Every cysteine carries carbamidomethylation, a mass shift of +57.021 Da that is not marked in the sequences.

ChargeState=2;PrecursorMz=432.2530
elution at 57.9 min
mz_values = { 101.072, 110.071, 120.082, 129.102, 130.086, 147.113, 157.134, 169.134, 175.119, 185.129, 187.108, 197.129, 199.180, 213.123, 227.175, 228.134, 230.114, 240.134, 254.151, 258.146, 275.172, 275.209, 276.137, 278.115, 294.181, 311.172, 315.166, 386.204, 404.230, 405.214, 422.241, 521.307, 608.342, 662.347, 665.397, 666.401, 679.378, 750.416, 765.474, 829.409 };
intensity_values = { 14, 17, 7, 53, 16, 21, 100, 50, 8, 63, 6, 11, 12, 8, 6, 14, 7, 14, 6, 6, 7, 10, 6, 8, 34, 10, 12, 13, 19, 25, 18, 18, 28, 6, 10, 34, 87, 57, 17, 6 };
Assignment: LAASVQFK
Estimated probability: 99%
PTMs: none | Theoretical neutral mass: 862.4913 Da | Mass error: +0.2 ppm | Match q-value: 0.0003 | Order taken from the database: none
Explained peaks: imm(Q) at 101.07, imm(F) at 120.08, y1-H2O at 129.10, y1-NH3 at 130.09, y1 at 147.11, a2 at 157.13, b2 at 185.13, internal SV at 187.11, internal VQ at 228.13, internal AAS at 230.11, internal ASV-H2O at 240.13, internal ASV at 258.15, y2 at 294.18, internal SVQ at 315.17, internal ASVQ at 386.20, y3-H2O at 404.23, y3-NH3 at 405.21, y3 at 422.24, y4 at 521.31, y5 at 608.34, y6-NH3 at 662.35, y6 at 679.38, y7 at 750.42

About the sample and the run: Protease used: trypsin. MS instrument: Q Exactive.